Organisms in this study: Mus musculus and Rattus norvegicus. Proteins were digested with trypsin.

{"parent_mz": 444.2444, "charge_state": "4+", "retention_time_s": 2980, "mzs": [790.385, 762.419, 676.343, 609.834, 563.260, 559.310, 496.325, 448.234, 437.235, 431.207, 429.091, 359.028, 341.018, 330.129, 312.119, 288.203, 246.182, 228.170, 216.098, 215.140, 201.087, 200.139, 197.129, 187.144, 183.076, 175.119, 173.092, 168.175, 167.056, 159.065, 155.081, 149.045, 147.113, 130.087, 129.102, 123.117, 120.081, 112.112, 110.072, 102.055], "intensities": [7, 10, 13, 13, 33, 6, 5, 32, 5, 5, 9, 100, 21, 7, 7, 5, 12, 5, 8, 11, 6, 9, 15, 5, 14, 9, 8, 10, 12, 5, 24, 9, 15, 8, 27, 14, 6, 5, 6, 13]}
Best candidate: EAELLTNLQHEHIVK
Estimated confidence: 0.99
Formula: C78H128N22O25; Calculated monoisotopic mass: 1772.9421 Da; Intensity explained: 31%; Bonds covered: 8 of 14; Measured neutral mass: 1772.948 Da; Stretches of unproven order: E1-A2, N7-Q9, H10-E11, H12-I13
Fragment annotation: y1-H2O at 129.102, y1 at 147.113, b2-H2O at 183.076, a1 at 102.055, y10++ at 609.834, y2 at 246.182, y6 at 762.419, y1-NH3 at 130.087, a2 at 173.092, b3 at 330.129, b3-H2O at 312.119, y9++ at 559.310, b2 at 201.087, immonium H at 110.072, y4 at 496.325, y7-NH3++ at 437.235, y2-H2O at 228.170